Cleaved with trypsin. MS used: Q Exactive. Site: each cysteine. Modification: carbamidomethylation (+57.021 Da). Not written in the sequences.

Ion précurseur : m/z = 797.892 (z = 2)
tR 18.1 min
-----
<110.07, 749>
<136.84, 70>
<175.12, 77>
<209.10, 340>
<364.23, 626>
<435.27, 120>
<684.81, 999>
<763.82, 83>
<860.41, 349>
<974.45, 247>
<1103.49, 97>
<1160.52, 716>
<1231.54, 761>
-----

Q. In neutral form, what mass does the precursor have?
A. 1593.769 Da, which is the difference m/z − 1.00728 multiplied by 2.

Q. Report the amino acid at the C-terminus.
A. R = arginine.

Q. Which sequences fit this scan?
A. LLHAGENPEEQTTR
Conf.: very strong

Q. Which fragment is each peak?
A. 110.07: imm. H; 175.12: y1; 209.10: internal HA; 364.23: b3; 435.27: b4; 684.81: y12++; 860.41: y7; 974.45: y8; 1103.49: y9; 1160.52: y10; 1231.54: y11

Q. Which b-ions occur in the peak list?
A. b3 and b4.

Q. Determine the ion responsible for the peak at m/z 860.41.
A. m/z 860.41 corresponds to y7, i.e. the last 7 residues (PEEQTTR), charge 1+.